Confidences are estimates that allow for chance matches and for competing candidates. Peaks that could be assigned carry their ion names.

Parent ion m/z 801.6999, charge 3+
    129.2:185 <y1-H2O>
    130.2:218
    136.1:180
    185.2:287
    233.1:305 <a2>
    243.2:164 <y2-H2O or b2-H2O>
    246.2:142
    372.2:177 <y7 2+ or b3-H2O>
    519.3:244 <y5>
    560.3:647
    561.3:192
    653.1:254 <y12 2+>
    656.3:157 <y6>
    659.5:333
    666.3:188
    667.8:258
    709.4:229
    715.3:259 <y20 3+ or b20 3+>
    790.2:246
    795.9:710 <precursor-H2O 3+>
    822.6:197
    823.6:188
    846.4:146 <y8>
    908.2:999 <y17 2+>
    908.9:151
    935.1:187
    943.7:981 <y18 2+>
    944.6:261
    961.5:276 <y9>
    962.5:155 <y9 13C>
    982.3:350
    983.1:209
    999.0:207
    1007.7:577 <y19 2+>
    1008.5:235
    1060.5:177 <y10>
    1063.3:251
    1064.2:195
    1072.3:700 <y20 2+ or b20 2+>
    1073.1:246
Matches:
1) EMEQAGLRPSLMVDCSHGNSNK, fairly confident, 90%
Neutral mass: 2402.078 Da

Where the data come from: Proteins were cut into peptides with trypsin. Instrument: Orbitrap Fusion (fragmentation by HCD). Fragment m/z values are accurate only to about 0.5.